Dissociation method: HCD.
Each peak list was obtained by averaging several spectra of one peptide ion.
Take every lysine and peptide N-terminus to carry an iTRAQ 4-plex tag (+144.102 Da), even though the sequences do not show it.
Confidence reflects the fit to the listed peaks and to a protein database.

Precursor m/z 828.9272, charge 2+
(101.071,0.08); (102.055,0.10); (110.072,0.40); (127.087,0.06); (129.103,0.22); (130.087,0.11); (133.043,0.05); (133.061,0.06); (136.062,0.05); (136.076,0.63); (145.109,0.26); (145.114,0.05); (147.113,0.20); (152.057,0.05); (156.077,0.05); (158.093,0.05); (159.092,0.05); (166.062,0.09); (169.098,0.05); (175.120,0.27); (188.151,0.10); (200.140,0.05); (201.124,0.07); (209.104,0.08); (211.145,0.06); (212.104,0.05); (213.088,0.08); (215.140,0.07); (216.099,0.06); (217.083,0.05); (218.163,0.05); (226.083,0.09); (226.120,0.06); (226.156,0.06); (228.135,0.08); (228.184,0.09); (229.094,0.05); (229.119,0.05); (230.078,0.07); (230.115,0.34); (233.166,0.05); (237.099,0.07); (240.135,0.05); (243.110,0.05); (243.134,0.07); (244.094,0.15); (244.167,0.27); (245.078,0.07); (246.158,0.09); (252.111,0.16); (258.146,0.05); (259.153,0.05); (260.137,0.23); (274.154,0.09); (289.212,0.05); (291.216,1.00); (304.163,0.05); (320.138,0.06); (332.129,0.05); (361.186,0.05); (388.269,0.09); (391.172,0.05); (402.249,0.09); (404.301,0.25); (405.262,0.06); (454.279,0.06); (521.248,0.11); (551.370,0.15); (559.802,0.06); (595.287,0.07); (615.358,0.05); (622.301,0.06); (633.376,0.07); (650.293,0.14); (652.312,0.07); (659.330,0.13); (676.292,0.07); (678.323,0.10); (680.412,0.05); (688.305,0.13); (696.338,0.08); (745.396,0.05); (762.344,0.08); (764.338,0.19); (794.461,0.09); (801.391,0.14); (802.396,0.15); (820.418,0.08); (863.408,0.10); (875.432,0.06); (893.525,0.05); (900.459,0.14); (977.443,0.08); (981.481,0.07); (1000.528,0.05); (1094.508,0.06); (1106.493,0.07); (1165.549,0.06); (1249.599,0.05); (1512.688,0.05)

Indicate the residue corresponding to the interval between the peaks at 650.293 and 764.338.
A gap of 114.045 fits asparagine (N), residue mass 114.043.

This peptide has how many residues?
Residue count: 11.

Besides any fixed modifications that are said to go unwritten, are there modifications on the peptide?
Negative.

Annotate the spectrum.
Imm-E = 102.055; cleaved tag = 145.109; b1 = 260.137; y1 = 291.216; y2 = 404.301; b3 = 521.248; y3 = 551.370; y8-H2O++ = 559.802; a4 = 622.301; b4 = 650.293; y4 = 680.412; b5 = 764.338; y5 = 794.461; precursor-NH3++ = 820.418; b6 = 863.408; y6 = 893.525; b7 = 977.443; b8 = 1106.493

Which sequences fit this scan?
1) DFNENVNEFIK - very strong, 99%

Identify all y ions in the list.
y1, y2, y3, y4, y5 and y6.

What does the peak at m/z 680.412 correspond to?
m/z 680.412 is identified as y4, representing the last 4 residues (EFIK), charge 1+.